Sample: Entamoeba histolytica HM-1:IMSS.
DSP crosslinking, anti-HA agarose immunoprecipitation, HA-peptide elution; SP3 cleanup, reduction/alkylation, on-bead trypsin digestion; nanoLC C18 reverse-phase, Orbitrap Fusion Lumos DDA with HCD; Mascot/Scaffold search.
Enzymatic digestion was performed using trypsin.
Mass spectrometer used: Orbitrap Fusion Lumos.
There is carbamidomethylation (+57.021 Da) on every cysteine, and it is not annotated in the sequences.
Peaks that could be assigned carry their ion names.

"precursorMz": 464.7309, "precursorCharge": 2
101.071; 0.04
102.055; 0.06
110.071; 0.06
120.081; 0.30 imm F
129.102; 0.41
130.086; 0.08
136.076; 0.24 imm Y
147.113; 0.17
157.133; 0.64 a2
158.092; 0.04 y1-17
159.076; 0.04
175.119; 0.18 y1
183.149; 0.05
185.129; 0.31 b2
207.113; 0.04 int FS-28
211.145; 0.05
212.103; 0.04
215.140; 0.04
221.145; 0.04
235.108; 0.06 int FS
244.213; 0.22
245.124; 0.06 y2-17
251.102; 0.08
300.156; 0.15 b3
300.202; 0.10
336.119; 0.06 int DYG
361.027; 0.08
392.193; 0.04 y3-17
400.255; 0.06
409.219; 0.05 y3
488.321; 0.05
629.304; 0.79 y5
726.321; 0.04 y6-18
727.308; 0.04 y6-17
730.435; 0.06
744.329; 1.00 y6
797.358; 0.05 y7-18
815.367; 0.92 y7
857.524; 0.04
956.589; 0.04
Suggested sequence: IADYGFSR (prob. 0.99)
Modifications: none
Chemical formula: C42H61N11O13
Calculated monoisotopic mass: 927.4450 Da
Share of listed intensity explained: 74%
Precursor neutral mass: 927.447 Da